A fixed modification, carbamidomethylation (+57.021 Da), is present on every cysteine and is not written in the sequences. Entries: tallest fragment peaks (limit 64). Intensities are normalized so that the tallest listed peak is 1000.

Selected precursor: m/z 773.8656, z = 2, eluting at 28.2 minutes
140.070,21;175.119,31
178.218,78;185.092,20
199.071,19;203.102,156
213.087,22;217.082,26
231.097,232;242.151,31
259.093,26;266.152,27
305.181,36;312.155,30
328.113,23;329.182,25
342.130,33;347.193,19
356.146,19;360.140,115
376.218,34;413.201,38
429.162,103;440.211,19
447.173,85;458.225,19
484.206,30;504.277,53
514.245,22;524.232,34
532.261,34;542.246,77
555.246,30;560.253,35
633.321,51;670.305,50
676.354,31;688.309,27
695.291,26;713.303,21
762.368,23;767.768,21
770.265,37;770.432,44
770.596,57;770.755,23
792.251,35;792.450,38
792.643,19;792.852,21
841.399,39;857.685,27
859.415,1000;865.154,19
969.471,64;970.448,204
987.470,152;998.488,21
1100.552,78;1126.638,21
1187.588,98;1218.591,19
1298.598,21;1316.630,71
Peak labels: 305.18 y(3); 376.22 y(4); 504.28 y(5); 633.32 y(6); 762.37 y(7); 859.42 y(8); 987.47 y(9); 1100.55 y(10); 1187.59 y(11); 1316.63 y(12); 231.10 b(2); 360.14 b(3); 447.17 b(4); 560.25 b(5); 688.31 b(6); 841.40 y(8)-H2O; 969.47 y(9)-H2O; 970.45 y(9)-NH3; 213.09 b(2)-H2O; 342.13 b(3)-H2O; 429.16 b(4)-H2O; 542.25 b(5)-H2O; 670.31 b(6)-H2O; 203.10 a(2); 532.26 a(5); 199.07 int. ES-H2O; 217.08 int. ES; 242.15 int. LQ; 259.09 int. EE; 329.18 int. SLQ; 356.15 int. PEE; 458.23 int. ESLQ; 484.21 int. QPEE
Possible identities:
  TEESLQPEEQASAK, 99%
Modified residues: none; Monoisotopic mass: 1545.7158 Da; Explained intensity: 77%; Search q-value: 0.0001; Protein: Complement C3 (LOC714514, A0A5F7ZKP5); Location: 514-527; Precursor neutral mass: 1545.717 Da; Order taken from the database: T1-E2, S12-K14

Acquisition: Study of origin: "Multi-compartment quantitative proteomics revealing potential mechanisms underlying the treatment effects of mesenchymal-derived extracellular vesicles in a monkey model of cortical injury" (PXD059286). Origin (species): Macaca mulatta. The sample: material: depleted plasma; health: cortical injury of primary motor cortex; time: 14 days after injury (before second infusion). enzyme=trypsin. Instrument used: Orbitrap Fusion Lumos. Fragmentation used: HCD.